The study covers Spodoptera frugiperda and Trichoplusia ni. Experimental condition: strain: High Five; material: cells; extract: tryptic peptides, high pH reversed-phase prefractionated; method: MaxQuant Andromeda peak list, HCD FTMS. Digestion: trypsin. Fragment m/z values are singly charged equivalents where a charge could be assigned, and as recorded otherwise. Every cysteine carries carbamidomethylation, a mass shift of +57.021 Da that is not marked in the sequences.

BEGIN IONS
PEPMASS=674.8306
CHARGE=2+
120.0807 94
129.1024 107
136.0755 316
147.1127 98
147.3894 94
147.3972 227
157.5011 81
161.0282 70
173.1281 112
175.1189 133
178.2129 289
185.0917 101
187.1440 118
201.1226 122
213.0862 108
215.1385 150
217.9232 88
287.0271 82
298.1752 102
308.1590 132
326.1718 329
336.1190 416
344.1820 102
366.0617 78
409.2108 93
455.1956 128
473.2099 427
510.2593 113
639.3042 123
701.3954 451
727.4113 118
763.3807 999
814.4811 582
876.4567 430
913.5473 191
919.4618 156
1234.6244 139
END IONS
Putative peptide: [-17.0265]-QTIM[+15.9949]LSPEFQR
ID confidence: 98%
Next best: none close
PTMs: cyclisation to pyroglutamate on the N-terminus and oxidation on M4; Elemental formula: C59H93N15O19S; Intensity explained: 41%; From protein: Cytoplasmic dynein 1 intermediate chain isoform X1 (LOC113501446, A0A7E5WDY2); Protein's organism: Trichoplusia ni; Observed mass: 1347.647 Da; Order not shown by the fragments: Q1-T2, S6-Q10
Peaks accounted for:
m/z 175.1189: y1+ +R
m/z 763.3807: y6+
m/z 876.4567: y7+ +L
m/z 213.0862: b2+ +[-17.0265]-QT
m/z 326.1718: b3+ +I
m/z 473.2099: b4+ +M[+15.9949]
m/z 308.1590: b3-H2O+
m/z 409.2108: b4-CH4SO+
m/z 455.1956: b4-H2O+
m/z 185.0917: a2+
m/z 298.1752: a3+
m/z 120.0807: Imm-F